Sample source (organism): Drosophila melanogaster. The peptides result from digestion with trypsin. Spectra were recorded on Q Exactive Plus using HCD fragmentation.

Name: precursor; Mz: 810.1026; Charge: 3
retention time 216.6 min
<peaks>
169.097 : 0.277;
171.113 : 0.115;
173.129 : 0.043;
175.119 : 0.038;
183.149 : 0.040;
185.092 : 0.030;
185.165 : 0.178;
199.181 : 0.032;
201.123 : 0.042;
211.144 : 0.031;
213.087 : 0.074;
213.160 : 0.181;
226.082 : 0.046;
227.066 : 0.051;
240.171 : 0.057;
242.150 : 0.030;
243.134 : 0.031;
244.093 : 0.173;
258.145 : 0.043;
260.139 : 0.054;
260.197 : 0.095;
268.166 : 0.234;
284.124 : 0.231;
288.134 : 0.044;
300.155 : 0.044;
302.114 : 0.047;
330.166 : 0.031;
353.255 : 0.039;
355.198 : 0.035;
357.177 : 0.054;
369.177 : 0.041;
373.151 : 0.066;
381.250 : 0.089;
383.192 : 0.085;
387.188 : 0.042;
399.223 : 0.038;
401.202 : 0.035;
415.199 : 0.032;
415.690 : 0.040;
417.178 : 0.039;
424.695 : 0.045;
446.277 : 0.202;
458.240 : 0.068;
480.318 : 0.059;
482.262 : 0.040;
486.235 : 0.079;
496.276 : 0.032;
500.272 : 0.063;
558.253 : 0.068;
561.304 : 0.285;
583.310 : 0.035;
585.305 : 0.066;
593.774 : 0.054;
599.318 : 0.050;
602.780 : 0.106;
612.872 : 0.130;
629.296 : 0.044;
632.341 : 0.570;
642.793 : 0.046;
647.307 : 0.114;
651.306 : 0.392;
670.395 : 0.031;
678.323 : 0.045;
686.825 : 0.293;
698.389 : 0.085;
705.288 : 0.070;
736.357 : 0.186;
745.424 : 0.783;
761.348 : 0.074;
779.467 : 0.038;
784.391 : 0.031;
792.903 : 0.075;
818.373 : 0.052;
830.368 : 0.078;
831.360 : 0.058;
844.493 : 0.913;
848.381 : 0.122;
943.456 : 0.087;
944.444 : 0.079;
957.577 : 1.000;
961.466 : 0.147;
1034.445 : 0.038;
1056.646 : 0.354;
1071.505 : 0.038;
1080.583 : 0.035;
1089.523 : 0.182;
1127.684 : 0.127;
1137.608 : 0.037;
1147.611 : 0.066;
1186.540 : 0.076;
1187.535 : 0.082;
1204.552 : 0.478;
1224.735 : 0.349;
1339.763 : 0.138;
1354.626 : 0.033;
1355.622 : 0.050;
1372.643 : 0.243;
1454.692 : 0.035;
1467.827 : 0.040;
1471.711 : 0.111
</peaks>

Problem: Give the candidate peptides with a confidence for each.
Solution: VASELM(ox)NSLQDPAVIVLADWLK, 90%

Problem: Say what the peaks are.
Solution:
int. PA 169.097
b2 171.113
int. SL-CO 173.129
int. DP-CO 185.092
int. VI-CO 185.165
int. SL 201.123
int. DP 213.087
int. VI 213.160
int. LQ 242.150
int. EL 243.134
int. QD 244.093
b3 258.145
y2 260.197
int. PAV 268.166
int. DPA 284.124
int. LAD 300.155
int. DW 302.114
int. SEL 330.166
int. LQD 357.177
b4-H2O 369.177
int. ADW 373.151
int. PAVI 381.250
int. DPAV 383.192
b4 387.188
int. VLAD 399.223
int. ASEL 401.202
int. DWL 415.199
y3 446.277
int. PAVIV 480.318
b5-H2O 482.262
int. LADW 486.235
b5 500.272
y4 561.304
b6-CH4SO 583.310
y11 2+ 612.872
b6-H2O 629.296
y5 632.341
b6 647.307
y6 745.424
b7 761.348
b8-H2O 830.368
b8-NH3 831.360
y7 844.493
b8 848.381
b9-H2O 943.456
b9-NH3 944.444
y8 957.577
b9 961.466
y9 1056.646
b10 1089.523
y10 1127.684
b11-H2O 1186.540
b11-NH3 1187.535
b11 1204.552
y11 1224.735
y12 1339.763
b13-H2O 1354.626
b13-NH3 1355.622
b13 1372.643
b14-NH3 1454.692
y13 1467.827
b14 1471.711

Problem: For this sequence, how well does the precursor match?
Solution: The m/z calculates to 810.0979, so the error is +5.8 ppm.

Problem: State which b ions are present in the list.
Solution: b2, b3, b4, b5, b6, b7, b8, b9, b10, b11, b13 and b14.

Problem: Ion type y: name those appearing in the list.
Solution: y2, y3, y4, y5, y6, y7, y8, y9, y10, y11, y12 and y13.